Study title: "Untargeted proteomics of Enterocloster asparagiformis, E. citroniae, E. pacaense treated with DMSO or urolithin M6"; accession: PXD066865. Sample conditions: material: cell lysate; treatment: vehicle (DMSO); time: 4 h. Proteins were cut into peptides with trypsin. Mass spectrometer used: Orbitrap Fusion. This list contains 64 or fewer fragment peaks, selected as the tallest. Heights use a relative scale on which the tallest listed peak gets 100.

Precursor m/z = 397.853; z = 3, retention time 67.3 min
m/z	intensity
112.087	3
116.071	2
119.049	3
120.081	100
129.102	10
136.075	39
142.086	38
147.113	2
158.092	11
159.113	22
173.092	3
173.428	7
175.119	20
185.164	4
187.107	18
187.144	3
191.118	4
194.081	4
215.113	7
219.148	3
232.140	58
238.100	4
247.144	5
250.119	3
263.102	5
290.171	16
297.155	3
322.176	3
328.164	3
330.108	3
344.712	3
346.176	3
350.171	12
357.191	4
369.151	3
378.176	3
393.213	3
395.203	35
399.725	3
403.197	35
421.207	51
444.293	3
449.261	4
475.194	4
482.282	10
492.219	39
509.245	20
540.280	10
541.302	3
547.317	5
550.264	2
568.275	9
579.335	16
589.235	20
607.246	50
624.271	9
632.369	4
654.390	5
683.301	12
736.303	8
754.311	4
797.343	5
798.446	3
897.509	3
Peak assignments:
immonium R-17: 112.087
immonium F: 120.081
immonium Y: 136.075
y1-17: 158.092
a1: 159.113
y1: 175.119
y2-17: 215.113
y2: 232.140
int FD: 263.102
a2: 322.176
b2: 350.171
y3-17: 378.176
a3: 393.213
y3: 395.203
b3-18: 403.197
b3: 421.207
y4-17: 492.219
y4: 509.245
a4: 540.280
b4-18: 550.264
b4: 568.275
y5-17: 607.246
y5: 624.271
b5: 683.301
y6-17: 754.311
b6: 797.343
Peptide call: K[+58.0055]YAFDNYGR
Chance of being right: 75%
Other candidates: none close
Measured neutral mass: 1190.537 Da